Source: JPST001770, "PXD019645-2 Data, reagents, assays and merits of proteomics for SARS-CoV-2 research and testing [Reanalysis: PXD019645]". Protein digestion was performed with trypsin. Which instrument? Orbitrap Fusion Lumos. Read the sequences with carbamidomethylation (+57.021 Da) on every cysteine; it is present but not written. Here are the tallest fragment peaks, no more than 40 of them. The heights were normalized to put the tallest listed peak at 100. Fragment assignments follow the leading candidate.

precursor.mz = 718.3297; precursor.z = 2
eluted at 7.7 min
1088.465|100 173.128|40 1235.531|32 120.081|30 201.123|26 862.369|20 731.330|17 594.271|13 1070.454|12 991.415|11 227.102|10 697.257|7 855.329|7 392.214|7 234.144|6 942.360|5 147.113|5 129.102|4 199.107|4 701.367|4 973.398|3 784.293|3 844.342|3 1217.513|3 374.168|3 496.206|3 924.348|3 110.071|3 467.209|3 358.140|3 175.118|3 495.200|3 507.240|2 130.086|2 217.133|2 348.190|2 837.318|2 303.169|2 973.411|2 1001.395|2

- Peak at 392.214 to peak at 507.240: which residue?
  Observed difference: 115.026. Matching residue: aspartate (D). Residue mass: 115.027.

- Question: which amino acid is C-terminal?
  Residue: lysine (K).

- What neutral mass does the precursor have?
  It is 1434.645 Da, since (m/z − 1.00728) × 2 gives that value.

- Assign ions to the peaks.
  147.11 = y1; 234.14 = y2; 392.21 = y4; 507.24 = y5; 594.27 = y6; 731.33 = y7; 862.37 = y8; 991.42 = y9; 496.21 = y9^2; 1088.47 = y10; 1235.53 = y11; 201.12 = b2; 348.19 = b3; 129.10 = y1-H2O; 130.09 = y1-NH3; 973.40 = y9-H2O; 1070.45 = y10-H2O; 1217.51 = y11-H2O; 173.13 = a2; 199.11 = PE-CO internal; 227.10 = PE internal; 358.14 = PEM internal; 374.17 = FPE internal; 495.20 = PEMH internal; 697.26 = PEMHSD internal; 110.07 = Imm-H; 120.08 = Imm-F

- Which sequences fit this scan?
    SIFPEMHSDSASK - firm, 99%

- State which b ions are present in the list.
  b2 and b3.

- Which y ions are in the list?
  y1, y2, y4, y5, y6, y7, y8, y9, y10 and y11.